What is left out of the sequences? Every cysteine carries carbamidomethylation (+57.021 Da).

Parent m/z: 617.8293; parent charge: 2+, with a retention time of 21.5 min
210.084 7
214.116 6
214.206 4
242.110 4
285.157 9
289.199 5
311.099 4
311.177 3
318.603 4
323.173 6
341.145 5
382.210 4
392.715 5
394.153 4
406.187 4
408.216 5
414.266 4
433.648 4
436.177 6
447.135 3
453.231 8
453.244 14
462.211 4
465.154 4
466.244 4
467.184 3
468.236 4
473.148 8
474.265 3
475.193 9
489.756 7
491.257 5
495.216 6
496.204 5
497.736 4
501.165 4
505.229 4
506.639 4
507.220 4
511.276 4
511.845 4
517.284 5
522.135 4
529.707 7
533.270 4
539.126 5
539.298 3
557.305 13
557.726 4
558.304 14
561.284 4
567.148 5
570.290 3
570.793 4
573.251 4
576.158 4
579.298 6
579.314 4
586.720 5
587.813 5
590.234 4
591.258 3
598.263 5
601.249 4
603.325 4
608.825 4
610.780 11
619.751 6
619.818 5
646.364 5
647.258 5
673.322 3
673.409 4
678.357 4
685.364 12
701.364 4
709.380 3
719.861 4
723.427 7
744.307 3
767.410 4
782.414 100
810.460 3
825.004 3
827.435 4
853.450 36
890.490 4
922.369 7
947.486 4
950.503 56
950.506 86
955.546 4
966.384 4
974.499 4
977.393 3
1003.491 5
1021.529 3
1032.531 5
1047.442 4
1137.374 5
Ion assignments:
557.305 y5
685.364 y7
782.414 y8
853.450 y9
950.506 y10
1021.529 y11
511.276 y11 2+
214.116 b3
285.157 b4
382.210 b5
453.244 b6
678.357 b9
539.298 y5-H2O
608.825 precursor-H2O 2+
323.173 PAPG internal
341.145 APGD internal
What it could be:
1. AAAAPAPGAPGDLR	high, 85%
Explained intensity: 41%; Cleavages seen: 6 of 13; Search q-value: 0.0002; Protein's organism: Caulobacter vibrioides; Order taken from the database: G8-A9, P10-R14

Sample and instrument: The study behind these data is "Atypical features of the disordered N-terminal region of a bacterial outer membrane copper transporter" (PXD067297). Sampled organism(s): Caulobacter vibrioides NA1000. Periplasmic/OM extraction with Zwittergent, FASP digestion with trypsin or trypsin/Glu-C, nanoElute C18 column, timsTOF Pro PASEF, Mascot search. Sample details: strain: NA1000; medium: PYE. Peptides were produced with trypsin as the protease. The instrument in this experiment was timsTOF Pro.